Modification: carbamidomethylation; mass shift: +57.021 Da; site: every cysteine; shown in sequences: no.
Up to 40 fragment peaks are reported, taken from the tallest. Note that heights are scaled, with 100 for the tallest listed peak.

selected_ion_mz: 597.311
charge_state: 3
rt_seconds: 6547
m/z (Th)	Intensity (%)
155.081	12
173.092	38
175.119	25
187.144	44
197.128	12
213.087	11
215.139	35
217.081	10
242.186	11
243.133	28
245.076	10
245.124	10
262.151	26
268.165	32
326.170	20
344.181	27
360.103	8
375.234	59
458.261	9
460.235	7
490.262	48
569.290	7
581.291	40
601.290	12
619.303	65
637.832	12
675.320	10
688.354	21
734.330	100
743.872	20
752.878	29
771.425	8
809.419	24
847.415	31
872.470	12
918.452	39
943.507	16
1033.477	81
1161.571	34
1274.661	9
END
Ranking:
1. ATLETLKDALDEDISR | 99%
Modifications: none
Molecular formula: C75H128N20O30
Cleavages seen: 14 of 15
From protein: Precorrin-4 C11-methyltransferase (cobM, Q5LPH7)
Protein positions: 203-218
Protein's organism: Ruegeria pomeroyi
Peak assignments: 155.081 (b2-H2O), 173.092 (b2), 175.119 (y1), 187.144 (int. TL-CO), 197.128 (int. TL-H2O), 215.139 (int. TL), 217.081 (int. DE-CO), 242.186 (int. LK), 243.133 (int. LE), 245.076 (int. DE), 245.124 (y2-NH3), 262.151 (y2), 268.165 (b3-H2O), 326.170 (int. TLE-H2O), 344.181 (int. TLE), 360.103 (int. DED), 375.234 (y3), 458.261 (int. TLKD), 490.262 (y4), 581.291 (y10 2+), 601.290 (y5-H2O), 619.303 (y5), 637.832 (y11 2+), 688.354 (y12 2+), 734.330 (y6), 743.872 (y13-H2O 2+), 752.878 (y13 2+), 809.419 (y14 2+), 847.415 (y7), 872.470 (b8), 918.452 (y8), 943.507 (b9), 1033.477 (y9), 1161.571 (y10), 1274.661 (y11)

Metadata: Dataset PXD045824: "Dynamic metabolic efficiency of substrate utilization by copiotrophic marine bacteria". The study covers Alteromonas macleodii and Ruegeria pomeroyi DSS-3. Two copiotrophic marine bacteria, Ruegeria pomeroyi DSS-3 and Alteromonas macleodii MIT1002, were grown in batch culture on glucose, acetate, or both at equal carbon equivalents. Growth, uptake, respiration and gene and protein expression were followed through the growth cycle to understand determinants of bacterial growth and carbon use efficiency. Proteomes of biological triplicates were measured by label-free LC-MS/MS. The sample: strain: DSS-3; material: cells; medium: acetate. The protease used was trypsin. Measured on Orbitrap Fusion.